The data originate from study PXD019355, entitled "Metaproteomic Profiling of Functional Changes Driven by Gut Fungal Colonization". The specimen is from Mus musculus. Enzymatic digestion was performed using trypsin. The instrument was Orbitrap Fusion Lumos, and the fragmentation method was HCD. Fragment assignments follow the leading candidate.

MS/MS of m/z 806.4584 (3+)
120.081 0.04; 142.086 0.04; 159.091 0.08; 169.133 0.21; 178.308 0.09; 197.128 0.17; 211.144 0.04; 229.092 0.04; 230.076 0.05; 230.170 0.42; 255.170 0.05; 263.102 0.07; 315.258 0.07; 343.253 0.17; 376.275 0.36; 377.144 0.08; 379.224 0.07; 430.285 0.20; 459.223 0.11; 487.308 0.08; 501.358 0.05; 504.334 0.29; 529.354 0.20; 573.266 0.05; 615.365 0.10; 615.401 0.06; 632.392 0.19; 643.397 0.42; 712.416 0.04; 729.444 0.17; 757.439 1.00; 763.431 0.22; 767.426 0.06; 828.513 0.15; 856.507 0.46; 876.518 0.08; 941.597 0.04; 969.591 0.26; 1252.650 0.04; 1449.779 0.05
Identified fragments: y1 +K[+229.1629] (376.275), y2 +Q (504.334), y3 +Q (632.392), y4 +M (763.431), y5 +L (876.518), y8 +FDN (1252.650), b1 +[+229.1629]-I (343.253), b2 +S (430.285), b3 +V (529.354), b4 +N (643.397), b5 +N (757.439), b6 +V (856.507), b7 +L (969.591), y2-NH3 (487.308), y3-NH3 (615.365), a1 (315.258), a3 (501.358), a4 (615.401), a5 (729.444), a6 (828.513), a7 (941.597), internal PV-CO (169.133), internal PV (197.128), internal LP (211.144), internal NN (229.092), internal DN (230.076), internal FD (263.102), internal FDN (377.144), internal PVFD (459.223), internal PVFDN (573.266), F immonium (120.081), whole tag (230.170)
Likeliest peptide: [+229.1629]-ISVNNVLPVFDNLMQQK[+229.1629] (near certain, 99%)
Elemental formula: C103[13C]8H183N25[15N]2O30S | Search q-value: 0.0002 | Observed mass: 2416.353 Da